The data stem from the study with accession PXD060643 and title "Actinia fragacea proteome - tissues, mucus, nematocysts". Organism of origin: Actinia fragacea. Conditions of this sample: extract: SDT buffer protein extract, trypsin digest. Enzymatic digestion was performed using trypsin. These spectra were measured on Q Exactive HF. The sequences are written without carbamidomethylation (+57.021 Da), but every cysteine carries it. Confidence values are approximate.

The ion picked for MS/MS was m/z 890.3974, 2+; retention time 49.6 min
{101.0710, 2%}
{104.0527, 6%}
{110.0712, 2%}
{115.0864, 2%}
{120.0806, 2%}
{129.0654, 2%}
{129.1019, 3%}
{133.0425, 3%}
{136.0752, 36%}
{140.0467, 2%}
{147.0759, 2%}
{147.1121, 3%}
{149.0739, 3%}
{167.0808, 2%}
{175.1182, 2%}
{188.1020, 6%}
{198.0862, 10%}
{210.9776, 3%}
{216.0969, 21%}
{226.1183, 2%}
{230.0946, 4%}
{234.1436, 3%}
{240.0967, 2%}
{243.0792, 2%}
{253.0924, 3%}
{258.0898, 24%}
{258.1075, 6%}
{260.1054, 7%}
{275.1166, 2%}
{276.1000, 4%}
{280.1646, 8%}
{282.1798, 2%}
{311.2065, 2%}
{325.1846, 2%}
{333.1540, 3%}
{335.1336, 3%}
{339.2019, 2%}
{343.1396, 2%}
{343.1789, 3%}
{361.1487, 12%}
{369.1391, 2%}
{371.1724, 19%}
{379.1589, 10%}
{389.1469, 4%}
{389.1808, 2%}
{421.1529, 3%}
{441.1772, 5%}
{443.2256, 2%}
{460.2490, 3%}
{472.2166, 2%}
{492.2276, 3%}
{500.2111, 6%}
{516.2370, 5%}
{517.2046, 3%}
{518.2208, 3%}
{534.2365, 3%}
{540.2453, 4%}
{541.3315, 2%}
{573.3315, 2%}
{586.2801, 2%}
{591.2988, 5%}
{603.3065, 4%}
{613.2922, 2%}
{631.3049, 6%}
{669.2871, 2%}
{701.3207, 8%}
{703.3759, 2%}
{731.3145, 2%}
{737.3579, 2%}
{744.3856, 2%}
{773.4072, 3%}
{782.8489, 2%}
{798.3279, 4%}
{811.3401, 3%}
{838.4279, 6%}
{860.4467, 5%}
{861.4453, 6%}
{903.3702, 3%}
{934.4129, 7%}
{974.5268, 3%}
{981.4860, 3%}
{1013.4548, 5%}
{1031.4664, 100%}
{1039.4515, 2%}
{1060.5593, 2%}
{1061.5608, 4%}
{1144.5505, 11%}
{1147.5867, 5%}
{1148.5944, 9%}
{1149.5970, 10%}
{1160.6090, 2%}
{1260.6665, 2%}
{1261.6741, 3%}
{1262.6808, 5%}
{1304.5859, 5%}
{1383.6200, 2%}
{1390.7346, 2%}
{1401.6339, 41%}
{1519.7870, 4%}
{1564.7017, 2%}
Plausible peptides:
#1 NTYPCLPPMDVEESK - almost certain
Modifications: only the fixed ones; Formula: C76H118N18O27S2; Monoisotopic mass: 1778.7855 Da; Precursor mass error: -3.0 ppm; Bonds covered: 10 of 14; Residues whose order the peaks leave open: N1-T2, P8-D10
Identified fragments: 104.0527 imm M; 129.1019 y1-H2O; 133.0425 imm C(cam); 136.0752 imm Y; 147.1121 y1; 188.1020 a2; 198.0862 b2-H2O; 216.0969 b2; 230.0946 internal-PC-CO; 234.1436 y2; 258.0898 internal-PC; 361.1487 b3-H2O; 371.1724 internal-PCL; 379.1589 b3; 421.1529 internal-YPC; 441.1772 internal-PPMD; 492.2276 y4; 516.2370 y9^2; 534.2365 internal-YPCL; 540.2453 internal-PPMDV; 591.2988 y5; 669.2871 internal-PPMDVE; 701.3207 y12^2; 731.3145 b6-H2O; 782.8489 y13^2; 934.4129 y8; 1013.4548 y9-H2O; 1031.4664 y9; 1144.5505 y10; 1304.5859 y11; 1383.6200 y12-H2O; 1401.6339 y12; 1564.7017 y13